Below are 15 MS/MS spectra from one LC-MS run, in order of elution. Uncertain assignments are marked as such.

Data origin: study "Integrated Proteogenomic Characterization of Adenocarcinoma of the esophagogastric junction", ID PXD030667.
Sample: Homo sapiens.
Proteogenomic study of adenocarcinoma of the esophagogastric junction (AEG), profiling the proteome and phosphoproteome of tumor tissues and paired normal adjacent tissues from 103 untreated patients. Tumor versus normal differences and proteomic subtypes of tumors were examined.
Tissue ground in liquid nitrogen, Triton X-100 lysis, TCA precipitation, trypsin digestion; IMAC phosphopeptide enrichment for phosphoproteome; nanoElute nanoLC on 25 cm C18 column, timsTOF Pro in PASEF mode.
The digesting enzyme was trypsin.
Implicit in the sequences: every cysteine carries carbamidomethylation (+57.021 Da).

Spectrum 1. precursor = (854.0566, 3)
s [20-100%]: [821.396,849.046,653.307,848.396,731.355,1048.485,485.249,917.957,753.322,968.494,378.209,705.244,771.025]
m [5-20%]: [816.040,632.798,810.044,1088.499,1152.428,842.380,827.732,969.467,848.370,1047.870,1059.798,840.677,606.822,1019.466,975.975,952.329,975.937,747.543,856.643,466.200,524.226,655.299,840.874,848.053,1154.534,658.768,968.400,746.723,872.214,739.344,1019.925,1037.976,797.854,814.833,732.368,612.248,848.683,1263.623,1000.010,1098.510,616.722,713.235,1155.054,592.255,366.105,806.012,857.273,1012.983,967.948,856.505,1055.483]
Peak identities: y8 at 968.49, y11 +HAS at 1263.62, y13²⁺ +PT at 731.36, y17²⁺ at 975.98, y18²⁺ +S at 1019.47, y21²⁺ +NVG at 1154.53, b4 at 466.20, b14²⁺ at 753.32, y20-H2O²⁺ at 1088.50, b6-H2O at 592.26, b19-NH3²⁺ at 1019.93, precursor-H3PO4³⁺ at 821.40, precursor-H2O³⁺ at 848.05, precursor-NH3³⁺ at 848.37, int. S(+79.97)PT at 366.11
Best candidate: DHNVGSPPKS(+79.97)PTHASPQHTQTEK (uncertain, 55%) / DHNVGS(+79.97)PPKSPTHASPQHTQTEK (outside chance, 30%) / anything else (outside chance, 15%)
Protein match: Bridge-like lipid transfer protein family member 3B (BLTP3B, A0JNW5)

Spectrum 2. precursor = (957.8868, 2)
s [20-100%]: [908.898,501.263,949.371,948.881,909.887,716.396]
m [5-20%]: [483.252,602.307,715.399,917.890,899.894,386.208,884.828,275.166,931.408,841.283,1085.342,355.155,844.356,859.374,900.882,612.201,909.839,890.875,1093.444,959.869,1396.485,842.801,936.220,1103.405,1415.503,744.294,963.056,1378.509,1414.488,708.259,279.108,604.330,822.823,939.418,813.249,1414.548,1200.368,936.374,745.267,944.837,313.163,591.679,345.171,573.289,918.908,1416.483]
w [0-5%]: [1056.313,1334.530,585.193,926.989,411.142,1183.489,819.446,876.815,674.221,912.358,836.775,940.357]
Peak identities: y2 +QK at 275.17, y4 +PE at 501.26, y5 +T at 602.31, y6 +L at 715.40, b3 +SRS(+79.97) at 411.14, b5 +SN at 612.20, b7 +ND at 841.28, b9 +DE at 1085.34, b10 +D at 1200.37, b12 +LT at 1414.49, b15²⁺ +PEQ at 884.83, y3-H2O at 386.21, y4-H2O at 483.25, y13-NH3²⁺ at 744.29, b3-H3PO4 at 313.16, b6-H2O at 708.26, b10-H2O²⁺ at 591.68, b12-H2O at 1396.49, precursor-H3PO4²⁺ at 908.90, precursor-H2O²⁺ at 948.88, precursor-NH3²⁺ at 949.37, int. PEQ at 355.16, b12+i at 1415.50
Best candidate: SRS(+79.97)SNNDDEDLTPEQK (uncertain, 55%) / SRSS(+79.97)NNDDEDLTPEQK (outside chance, 20%) / S(+79.97)RSSNNDDEDLTPEQK (outside chance, 20%)

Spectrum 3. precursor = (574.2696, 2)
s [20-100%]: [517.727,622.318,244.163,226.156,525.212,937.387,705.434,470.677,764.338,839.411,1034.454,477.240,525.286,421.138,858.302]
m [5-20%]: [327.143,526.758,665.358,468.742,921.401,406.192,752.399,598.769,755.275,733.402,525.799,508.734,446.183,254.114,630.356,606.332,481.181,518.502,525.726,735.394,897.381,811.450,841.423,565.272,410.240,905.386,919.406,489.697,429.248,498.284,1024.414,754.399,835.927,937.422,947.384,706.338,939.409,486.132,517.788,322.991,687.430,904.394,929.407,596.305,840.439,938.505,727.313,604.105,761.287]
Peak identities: y2 +PK at 244.16, y9 at 937.39, y10 +P at 1034.45, y10²⁺ at 517.73, b9 at 904.39, y4-H3PO4 at 410.24, y7-H3PO4 at 665.36, y8-H3PO4 at 752.40, y9-H3PO4 at 839.41, y9-H2O at 919.41, y10-H3PO4²⁺ at 468.74, y10-H2O²⁺ at 508.73, b7-H2O at 622.32, precursor-H3PO4²⁺ at 525.29, precursor-H2O²⁺ at 565.27
Best candidate: LPSSPASPS(+79.97)PK (favoured, 70%) / LPSSPAS(+79.97)PSPK (outside chance, 25%)
Protein match: Band 4.1-like protein 1 (EPB41L1, Q9H4G0)

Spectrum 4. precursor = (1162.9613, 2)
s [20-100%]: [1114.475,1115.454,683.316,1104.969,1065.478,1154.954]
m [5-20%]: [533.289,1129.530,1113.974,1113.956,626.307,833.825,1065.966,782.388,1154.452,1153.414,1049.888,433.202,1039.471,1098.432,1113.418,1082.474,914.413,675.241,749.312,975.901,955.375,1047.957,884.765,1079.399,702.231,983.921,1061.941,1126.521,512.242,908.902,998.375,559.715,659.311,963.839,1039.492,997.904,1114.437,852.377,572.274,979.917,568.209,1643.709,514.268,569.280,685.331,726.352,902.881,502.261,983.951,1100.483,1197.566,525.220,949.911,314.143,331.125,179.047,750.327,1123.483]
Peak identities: y4 at 569.28, y5 +G at 626.31, y6 +G at 683.32, y7 +V at 782.39, y9 +QE at 1039.49, y10 +S at 1126.52, y11 +A at 1197.57, y16²⁺ at 914.41, y17²⁺ +S(+79.97) at 997.90, b3 +DQS at 331.13, precursor-H3PO4²⁺ at 1113.97, precursor-NH3²⁺ at 1154.45, precursor-NH3²⁺+i at 1154.95
Best candidate: DQSS(+79.97)WQNSDASQEVGGHQER (uncertain, 55%) / DQSSWQNS(+79.97)DASQEVGGHQER (outside chance, 30%)
Protein match: 182 kDa tankyrase-1-binding protein (TNKS1BP1, Q9C0C2)

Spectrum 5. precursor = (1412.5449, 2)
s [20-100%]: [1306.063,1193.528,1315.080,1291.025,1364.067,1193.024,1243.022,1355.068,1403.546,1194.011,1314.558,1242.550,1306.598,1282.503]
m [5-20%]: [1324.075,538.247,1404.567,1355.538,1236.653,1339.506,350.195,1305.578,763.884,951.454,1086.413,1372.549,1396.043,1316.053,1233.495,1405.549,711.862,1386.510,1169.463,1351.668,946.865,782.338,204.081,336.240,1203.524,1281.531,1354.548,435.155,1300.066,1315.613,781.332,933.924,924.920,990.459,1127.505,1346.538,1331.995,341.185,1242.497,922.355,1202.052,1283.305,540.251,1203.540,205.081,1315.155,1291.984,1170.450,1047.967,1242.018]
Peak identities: y10 at 1315.61, y20²⁺ at 1242.50, y21²⁺ +P at 1291.03, b7 at 781.33, b22²⁺ at 1339.51, y20-H2O²⁺ at 1233.50, y21-H3PO4²⁺ at 1242.02, y21-NH3²⁺ at 1282.50, precursor-H2O²⁺ at 1403.55
Best candidate: ENPPVEDSS(+79.97)DEDDKRNQGNLY(+79.97)DK (outside chance, 25%) / ENPPVEDS(+79.97)SDEDDKRNQGNLY(+79.97)DK (outside chance, 25%) / ENPPVEDS(+79.97)S(+79.97)DEDDKRNQGNLYDK (outside chance, 10%) / anything else (uncertain, 40%)

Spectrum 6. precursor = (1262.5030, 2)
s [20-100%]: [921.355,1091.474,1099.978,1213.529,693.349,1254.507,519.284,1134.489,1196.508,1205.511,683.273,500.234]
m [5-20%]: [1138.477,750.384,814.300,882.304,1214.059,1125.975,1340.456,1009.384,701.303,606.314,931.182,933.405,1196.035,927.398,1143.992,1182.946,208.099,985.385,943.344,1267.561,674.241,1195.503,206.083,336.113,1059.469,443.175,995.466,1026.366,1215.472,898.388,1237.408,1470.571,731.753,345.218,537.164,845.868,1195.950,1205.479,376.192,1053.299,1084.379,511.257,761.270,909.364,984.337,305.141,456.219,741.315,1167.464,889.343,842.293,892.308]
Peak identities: y3 +LGR at 345.22, y5 +SS at 519.28, y6 +S at 606.31, y7 +S at 693.35, y8 +G at 750.38, y12 at 1138.48, y13 +G at 1195.50, y17²⁺ at 741.32, y24²⁺ at 1099.98, b5 at 537.16, y24-NH3²⁺ at 1091.47, y25-H2O²⁺ at 1134.49, b8-NH3 at 882.30, b10-NH3 at 1026.37, precursor-H3PO4²⁺ at 1213.53
Best candidate: S(+79.97)ASPNFNTSGGASAGGSDEGSSSSLGR (uncertain, 40%) / SAS(+79.97)PNFNTSGGASAGGSDEGSSSSLGR (uncertain, 40%) / anything else (outside chance, 20%)

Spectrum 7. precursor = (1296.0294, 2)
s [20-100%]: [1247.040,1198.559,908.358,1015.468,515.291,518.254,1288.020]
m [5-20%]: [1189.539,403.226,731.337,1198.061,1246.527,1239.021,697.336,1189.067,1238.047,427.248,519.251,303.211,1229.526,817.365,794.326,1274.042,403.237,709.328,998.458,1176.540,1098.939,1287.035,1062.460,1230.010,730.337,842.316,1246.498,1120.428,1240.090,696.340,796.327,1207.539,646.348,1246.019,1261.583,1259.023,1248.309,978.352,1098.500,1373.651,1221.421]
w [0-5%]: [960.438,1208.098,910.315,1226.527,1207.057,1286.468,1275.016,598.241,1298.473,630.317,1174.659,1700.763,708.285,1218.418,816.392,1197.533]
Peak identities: y3 +EVR at 403.23, y4 +D at 518.25, y6 +PD at 730.34, y7 +S at 817.37, y9 +PT at 1015.47, y13 at 1373.65, b10 at 1218.42, y10-H2O at 1098.50, b7-H3PO4 at 794.33, b8-H3PO4 at 908.36, b10-H3PO4 at 1120.43, precursor-H3PO4²⁺ at 1247.04, precursor-H2O²⁺ at 1287.04
Best candidate: S(+79.97)RSLSNS(+79.97)NPDISGTPTSPDDEVR (outside chance, 25%) / SRS(+79.97)LSNS(+79.97)NPDISGTPTSPDDEVR (outside chance, 15%) / S(+79.97)RS(+79.97)LSNSNPDISGTPTSPDDEVR (outside chance, 15%) / SRSLS(+79.97)NS(+79.97)NPDISGTPTSPDDEVR (outside chance, 15%) / anything else (outside chance, 30%)

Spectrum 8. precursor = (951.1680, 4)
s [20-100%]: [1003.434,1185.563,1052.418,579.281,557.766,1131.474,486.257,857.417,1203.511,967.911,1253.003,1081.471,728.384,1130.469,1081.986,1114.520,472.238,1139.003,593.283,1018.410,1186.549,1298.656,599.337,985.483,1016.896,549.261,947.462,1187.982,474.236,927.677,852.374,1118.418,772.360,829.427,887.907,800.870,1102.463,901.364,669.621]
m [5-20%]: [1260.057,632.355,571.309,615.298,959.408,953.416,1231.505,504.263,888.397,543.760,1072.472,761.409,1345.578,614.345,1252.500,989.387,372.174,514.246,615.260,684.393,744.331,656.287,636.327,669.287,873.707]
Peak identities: y4 at 549.26, y9 at 1114.52, y9²⁺ at 557.77, y10 +A at 1185.56, y10²⁺ at 593.28, y11 +C at 1345.58, b3 +EEL at 372.17, y19-NH3²⁺ at 1131.47, b22-H3PO4²⁺ at 1260.06
Best candidate: EELAS(+79.97)CARTLALQCAM(+15.99)KDPQSCALS(+79.97)ALTLCEK (outside chance, 25%) / EELAS(+79.97)CARTLALQCAM(+15.99)KDPQSCALSALT(+79.97)LCEK (outside chance, 15%) / EELASCART(+79.97)LALQCAM(+15.99)KDPQSCALS(+79.97)ALTLCEK (outside chance, 10%) / EELASCART(+79.97)LALQCAM(+15.99)KDPQSCALSALT(+79.97)LCEK (outside chance, 5%) / anything else (uncertain, 45%)

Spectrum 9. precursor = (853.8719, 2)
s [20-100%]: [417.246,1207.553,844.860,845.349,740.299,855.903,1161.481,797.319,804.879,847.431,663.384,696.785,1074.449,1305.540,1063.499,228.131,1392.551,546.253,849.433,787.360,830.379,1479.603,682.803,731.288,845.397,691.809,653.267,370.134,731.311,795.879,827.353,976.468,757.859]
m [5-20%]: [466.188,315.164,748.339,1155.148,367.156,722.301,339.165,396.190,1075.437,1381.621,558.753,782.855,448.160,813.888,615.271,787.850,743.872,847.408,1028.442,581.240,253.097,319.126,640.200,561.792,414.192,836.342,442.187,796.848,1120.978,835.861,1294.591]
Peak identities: y3 +EIR at 417.25, y5 +FV at 663.38, y6 +S(+79.97) at 830.38, y8 +ED at 1074.45, y9 +S at 1161.48, y9²⁺ at 581.24, y11 +GS at 1305.54, y11²⁺ at 653.27, y12 +S at 1392.55, y12²⁺ at 696.79, y13 +S at 1479.60, y13²⁺ at 740.30, y14²⁺ +N at 797.32, b2 +LN at 228.13, b3 +S at 315.16, b6 +SGS at 546.25, y7-H3PO4 at 847.43, y8-H3PO4 at 976.47, y9-H3PO4 at 1063.50, y11-H3PO4 at 1207.55, y12-H3PO4 at 1294.59, y13-H3PO4 at 1381.62, y13-H2O²⁺ at 731.29, y14-H3PO4²⁺ at 748.34, b5-NH3 at 442.19, b7-H2O at 615.27, precursor-H3PO4²⁺ at 804.88, precursor-H2O²⁺ at 844.86, precursor-NH3²⁺ at 845.35, int. SSGS at 319.13
Best candidate: LNSSGSSEDS(+79.97)FVEIR (secure, 99%)
Monoisotopic mass: 1705.7196 Da
Bond coverage: 9 of 14
Protein match: Optineurin (OPTN, Q96CV9)

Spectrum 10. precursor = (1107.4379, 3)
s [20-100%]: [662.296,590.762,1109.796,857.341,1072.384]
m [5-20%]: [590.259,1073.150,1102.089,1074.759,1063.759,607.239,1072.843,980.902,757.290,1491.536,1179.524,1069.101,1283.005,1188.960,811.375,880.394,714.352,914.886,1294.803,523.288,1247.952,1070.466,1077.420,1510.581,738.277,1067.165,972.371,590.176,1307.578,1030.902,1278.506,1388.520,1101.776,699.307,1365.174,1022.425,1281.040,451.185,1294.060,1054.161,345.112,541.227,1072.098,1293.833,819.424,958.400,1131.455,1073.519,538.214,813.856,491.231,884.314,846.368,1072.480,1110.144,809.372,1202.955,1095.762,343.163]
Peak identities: y6 at 662.30, y7 +F at 809.37, y8 +A at 880.39, y11 +PSD at 1179.52, y11²⁺ at 590.26, y12 +Q at 1307.58, y21²⁺ at 1131.46, y22²⁺ +D at 1188.96, y24²⁺ +TS at 1283.01, b4 at 451.19, b5 +S at 538.21, b8 +SMT at 857.34, b6-H2O at 607.24, b7-H2O at 738.28, precursor-H3PO4³⁺ at 1074.76, precursor-NH3³⁺ at 1101.78
Best candidate: TDSFSSMTSDSDTTS(+79.97)PTGQQPSDAFPEDSSK (uncertain, 55%) / TDSFSSMTSDS(+79.97)DTTSPTGQQPSDAFPEDSSK (outside chance, 10%) / TDSFSSMTSDSDTTSPT(+79.97)GQQPSDAFPEDSSK (outside chance, 10%) / TDSFSSMTSDSDTT(+79.97)SPTGQQPSDAFPEDSSK (outside chance, 5%) / anything else (outside chance, 20%)

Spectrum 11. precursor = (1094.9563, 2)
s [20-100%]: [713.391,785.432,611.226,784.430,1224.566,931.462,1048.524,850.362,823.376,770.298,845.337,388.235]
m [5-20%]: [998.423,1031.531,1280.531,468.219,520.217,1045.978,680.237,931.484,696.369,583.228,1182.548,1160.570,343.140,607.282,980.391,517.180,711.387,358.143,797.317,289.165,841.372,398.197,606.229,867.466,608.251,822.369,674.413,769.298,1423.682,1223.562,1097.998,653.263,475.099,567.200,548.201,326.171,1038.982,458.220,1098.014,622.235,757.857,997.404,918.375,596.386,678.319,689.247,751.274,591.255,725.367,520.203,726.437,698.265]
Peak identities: y2 +NR at 289.17, y3 +V at 388.24, y6 +PEV at 713.39, y7 +A at 784.43, y8 +M(+15.99) at 931.46, y10 +EY at 1223.56, y12 +TV at 1423.68, y6-NH3 at 696.37, y8-CH4SO at 867.47, b5-H3PO4 at 611.23, b7-H3PO4 at 769.30, b9-H3PO4 at 997.40, precursor-H3PO4²⁺ at 1045.98, int. PEV at 326.17
Best candidate: AYS(+79.97)FCGTVEYM(+15.99)APEVVNR (probable, 95%)
Monoisotopic mass: 2187.9006 Da
Bond coverage: 7 of 17

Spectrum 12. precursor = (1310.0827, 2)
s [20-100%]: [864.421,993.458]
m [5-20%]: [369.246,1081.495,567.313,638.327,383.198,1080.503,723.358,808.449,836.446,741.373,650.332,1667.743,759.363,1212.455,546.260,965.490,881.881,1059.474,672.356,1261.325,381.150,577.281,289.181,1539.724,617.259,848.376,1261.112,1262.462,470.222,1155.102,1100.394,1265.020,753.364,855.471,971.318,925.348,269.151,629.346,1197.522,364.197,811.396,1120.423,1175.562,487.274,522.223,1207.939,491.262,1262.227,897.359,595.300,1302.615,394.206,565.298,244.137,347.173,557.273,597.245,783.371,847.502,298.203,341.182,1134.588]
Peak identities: y4 at 491.26, y5 +F at 638.33, y7 +PE at 864.42, y8 +E at 993.46, y9 +S at 1080.50, y14 at 1667.74, b4 at 369.25, b7 +SES at 672.36, b10 +S(+79.97)IE at 1081.50, y10-H2O at 1175.56, b6-H2O at 567.31, b8-H3PO4 at 741.37, precursor-H3PO4²⁺ at 1261.11
Best candidate: AILASESS(+79.97)IETEDLSEPEFQSTR (favoured, 70%) / AILASES(+79.97)SIETEDLSEPEFQSTR (outside chance, 5%) / AILAS(+79.97)ESSIETEDLSEPEFQSTR (outside chance, 5%) / anything else (outside chance, 20%)
Protein match: KICSTOR complex protein SZT2 (SZT2, Q5T011)

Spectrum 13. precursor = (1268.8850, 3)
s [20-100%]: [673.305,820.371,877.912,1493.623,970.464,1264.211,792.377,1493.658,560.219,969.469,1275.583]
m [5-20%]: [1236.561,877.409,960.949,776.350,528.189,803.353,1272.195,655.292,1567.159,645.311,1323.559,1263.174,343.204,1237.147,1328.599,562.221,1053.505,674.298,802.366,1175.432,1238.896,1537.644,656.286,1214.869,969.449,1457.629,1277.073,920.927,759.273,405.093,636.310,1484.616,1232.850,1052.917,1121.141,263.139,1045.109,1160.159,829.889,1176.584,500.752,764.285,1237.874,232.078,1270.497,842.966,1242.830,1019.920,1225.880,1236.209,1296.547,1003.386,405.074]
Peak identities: y3 +PAR at 343.20, y12²⁺ at 636.31, y18²⁺ at 877.41, y19²⁺ +S at 920.93, y20²⁺ +P at 969.45, y22²⁺ +PA at 1053.51, b5 at 560.22, b6 +L at 673.31, b7 +F at 820.37, y20-NH3²⁺ at 960.95, y29-NH3²⁺ at 1484.62, b6-H2O at 655.29, b7-H2O at 802.37, a6 at 645.31, a7 at 792.38, precursor-H3PO4³⁺ at 1236.21
Best candidate: DTLDDLFPNEDEQS(+79.97)PAPSPGGGDVSGQHGGYEIPAR (probable, 90%)
Monoisotopic mass: 3803.6224 Da
Bond coverage: 9 of 35
Protein match: Kinesin light chain 2 (KLC2, Q9H0B6)

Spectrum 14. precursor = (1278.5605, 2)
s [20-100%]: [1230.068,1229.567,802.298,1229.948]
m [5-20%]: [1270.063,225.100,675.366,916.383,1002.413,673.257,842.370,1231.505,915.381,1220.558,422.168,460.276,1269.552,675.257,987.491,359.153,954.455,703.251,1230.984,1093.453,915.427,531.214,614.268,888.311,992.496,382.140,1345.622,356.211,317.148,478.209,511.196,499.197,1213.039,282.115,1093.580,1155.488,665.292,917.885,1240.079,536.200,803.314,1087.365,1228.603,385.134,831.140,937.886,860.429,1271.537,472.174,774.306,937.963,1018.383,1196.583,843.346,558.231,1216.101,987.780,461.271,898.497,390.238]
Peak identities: y4 at 460.28, y6 +SQ at 675.37, y7 +S(+79.97) at 842.37, b2 +HS at 225.10, b3 +G at 282.12, b5 +FE at 558.23, b6 +D at 673.26, b7 +E at 802.30, b8 +L at 915.38, b9 +S at 1002.41, y11-H3PO4 at 1228.60, a7 at 774.31, precursor-H3PO4²⁺ at 1229.57, precursor-H2O²⁺ at 1269.55, precursor-H3PO4²⁺+i at 1230.07, precursor-H2O²⁺+i at 1270.06
Best candidate: HSGFEDELSEVLENQS(+79.97)SQAELK (probable, 95%)
Monoisotopic mass: 2555.1065 Da
Bond coverage: 10 of 21
Protein match: Chromogranin-A (CHGA, P10645)

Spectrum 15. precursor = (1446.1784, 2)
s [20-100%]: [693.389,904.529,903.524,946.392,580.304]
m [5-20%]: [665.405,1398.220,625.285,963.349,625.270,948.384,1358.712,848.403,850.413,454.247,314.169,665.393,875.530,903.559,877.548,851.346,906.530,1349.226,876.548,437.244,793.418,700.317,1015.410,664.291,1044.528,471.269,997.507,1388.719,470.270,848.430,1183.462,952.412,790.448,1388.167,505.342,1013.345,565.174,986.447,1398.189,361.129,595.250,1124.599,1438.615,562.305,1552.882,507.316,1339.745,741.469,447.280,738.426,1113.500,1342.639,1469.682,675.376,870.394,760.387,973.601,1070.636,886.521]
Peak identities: y4 at 470.27, y8 at 946.39, b5 at 580.30, b6 +L at 693.39, b7 +P at 790.45, b8 +L at 903.52, b12 at 1339.75, y8-H3PO4 at 848.40, y9-H3PO4 at 1015.41, b4-H2O at 447.28, b5-H2O at 562.31, b6-H2O at 675.38, b14-H2O²⁺ at 738.43, a6 at 665.39, a8 at 875.53, b8+i at 904.53
Best candidate: HLLTDLPLPPELPGGDLS(+79.97)PPDS(+79.97)PEPK (probable, 90%)
Monoisotopic mass: 2890.3443 Da
Bond coverage: 7 of 25
Protein match: Cyclin-dependent kinase 12 (CDK12, Q9NYV4)